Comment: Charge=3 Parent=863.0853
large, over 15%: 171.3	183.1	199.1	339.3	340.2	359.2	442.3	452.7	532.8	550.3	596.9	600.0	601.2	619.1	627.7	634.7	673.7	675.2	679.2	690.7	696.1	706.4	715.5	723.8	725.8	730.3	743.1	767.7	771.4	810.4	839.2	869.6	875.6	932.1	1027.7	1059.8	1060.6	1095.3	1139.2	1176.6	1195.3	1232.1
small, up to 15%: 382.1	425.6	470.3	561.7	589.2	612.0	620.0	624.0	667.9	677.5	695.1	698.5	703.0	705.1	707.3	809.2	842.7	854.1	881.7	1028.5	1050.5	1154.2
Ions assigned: 839.2 y14++, 932.1 y16++ +DA, 1059.8 y19++ +PSA, 1095.3 y20++ +A, 1195.3 y22++ +IS, 199.1 b2 +VV, 470.3 b5 +ISA, 442.3 y7++ or a5
Call: VVISAPSADAPM(+15.99)FVM(+15.99)GVNDDKYTK, 90%
PTMs: oxidation on M12 and oxidation on M15 | Calculated monoisotopic mass: 2586.2346 Da | Precursor mass error: -0.2 ppm | Explained intensity: 20% | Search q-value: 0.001 | Neutral mass: 2586.234 Da | Residues the ladder does not order: I3-S4, P6-A8, D9-A10, P11-K24

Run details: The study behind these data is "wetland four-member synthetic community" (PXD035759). Experimental condition: organism: Ruminiclostridium cellulolyticum + Desulfovibrio vulgaris + Methanospirillum hungatei + Methanosaeta concilii; strain: H10 + Hildenborough + JF-1 + GP6; material: cells (quad-culture cell pellet); medium: modified VM medium with 10 g/L cellulose. The enzyme used for digestion was trypsin. Note that the data were acquired on LTQ Orbitrap Elite with HCD fragmentation. Fragments were measured at unit resolution, so match them within 0.5 m/z.